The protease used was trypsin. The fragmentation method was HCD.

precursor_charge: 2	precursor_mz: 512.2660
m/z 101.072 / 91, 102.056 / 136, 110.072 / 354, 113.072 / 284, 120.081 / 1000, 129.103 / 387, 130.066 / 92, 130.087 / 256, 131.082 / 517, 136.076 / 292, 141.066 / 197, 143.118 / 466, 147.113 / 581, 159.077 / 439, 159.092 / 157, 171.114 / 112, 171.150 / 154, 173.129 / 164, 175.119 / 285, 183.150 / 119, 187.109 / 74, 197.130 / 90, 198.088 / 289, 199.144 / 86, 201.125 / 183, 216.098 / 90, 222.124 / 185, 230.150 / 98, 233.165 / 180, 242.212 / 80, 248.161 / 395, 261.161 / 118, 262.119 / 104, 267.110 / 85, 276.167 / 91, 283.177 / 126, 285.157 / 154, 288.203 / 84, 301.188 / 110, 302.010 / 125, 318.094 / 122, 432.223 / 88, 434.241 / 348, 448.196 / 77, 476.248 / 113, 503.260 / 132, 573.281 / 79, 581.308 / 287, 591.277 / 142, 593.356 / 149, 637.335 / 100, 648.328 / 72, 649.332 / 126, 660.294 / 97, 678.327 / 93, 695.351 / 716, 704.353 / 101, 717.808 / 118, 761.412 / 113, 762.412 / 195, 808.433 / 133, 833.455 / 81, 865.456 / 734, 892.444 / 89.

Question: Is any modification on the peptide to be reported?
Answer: None to report.

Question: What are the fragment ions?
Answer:
ion	m/z
y1 +K	147.113
y2 +T	248.161
y3 +W	434.241
y4 +F	581.308
y5 +N	695.351
y6 +I	808.433
y7 +G	865.456
b2 +GT	159.077
b3 +G	216.098
y1-H2O	129.103
y1-NH3	130.087
y2-H2O	230.150
y5-NH3	678.327
b2-H2O	141.066
b3-H2O	198.088
a2	131.082
prec-H2O²⁺	503.260
internal-GI-CO	143.118
internal-GI	171.114
internal-NF	262.119
internal-GIN	285.157
internal-GINF	432.223
internal-NFW	448.196
immonium F	120.081
immonium W	159.092

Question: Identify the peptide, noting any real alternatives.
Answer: GTGINFWTK
Probability correct: 0.99
Close rivals: none in contention

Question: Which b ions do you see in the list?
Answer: b2 and b3.

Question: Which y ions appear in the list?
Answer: y1, y2, y3, y4, y5, y6 and y7.